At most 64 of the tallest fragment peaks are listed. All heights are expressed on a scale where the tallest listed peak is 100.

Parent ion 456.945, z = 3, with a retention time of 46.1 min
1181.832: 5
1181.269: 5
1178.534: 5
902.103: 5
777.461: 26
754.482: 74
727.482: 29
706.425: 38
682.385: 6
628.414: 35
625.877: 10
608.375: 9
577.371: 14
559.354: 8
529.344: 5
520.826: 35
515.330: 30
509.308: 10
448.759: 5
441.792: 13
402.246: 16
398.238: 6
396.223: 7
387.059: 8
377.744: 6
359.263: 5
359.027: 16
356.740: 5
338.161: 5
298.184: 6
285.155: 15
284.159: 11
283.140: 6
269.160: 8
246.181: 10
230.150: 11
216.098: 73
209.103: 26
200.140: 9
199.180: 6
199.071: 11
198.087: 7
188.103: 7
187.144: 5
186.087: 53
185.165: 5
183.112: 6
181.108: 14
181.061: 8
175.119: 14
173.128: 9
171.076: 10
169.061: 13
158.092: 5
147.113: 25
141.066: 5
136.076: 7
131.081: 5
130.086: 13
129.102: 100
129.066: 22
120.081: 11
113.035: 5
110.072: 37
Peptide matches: {"TNIGTKPGQLLVK": "99%"}
Theoretical neutral mass: 1367.8136 Da | Intensity explained: 43% | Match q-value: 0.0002 | Source protein: Uncharacterized protein (A0A0F7SJA4) | Organism: Phaffia rhodozyma | Residues whose order the peaks leave open: T1-N2, G4-T5, P7-L10
Explained peaks: 129.10: y1-H2O, 754.48: y7, 216.10: b2, 520.83: y10++, 147.11: y1, 577.37: y11++, 130.09: y1-NH3, 441.79: y8++, 199.07: b2-NH3, 246.18: y2, 509.31: PGQLL internal, 625.88: y12-NH3++, 608.38: PGQLLV internal, 198.09: b2-H2O, 396.22: PGQL internal, 188.10: a2, 377.74: y7++, 283.14: PGQ internal, 359.26: y3
Probably co-isolated: GQVIILNR (2+), giving 175.12: y1, 186.09: b2, 285.16: b3, 398.24: b4, 402.25: y3, 515.33: y4, 628.41: y5, 727.48: y6

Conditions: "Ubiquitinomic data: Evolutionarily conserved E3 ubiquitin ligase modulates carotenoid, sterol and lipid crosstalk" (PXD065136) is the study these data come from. The sample material stems from Phaffia rhodozyma. Conditions of this sample: strain: CBS 6938; genotype: wild type; material: cells; time: 12 h culture; extract: K-ε-GG ubiquitin remnant peptide enrichment. Protein digestion was performed with trypsin. Run on Q Exactive HF-X, fragmented with HCD.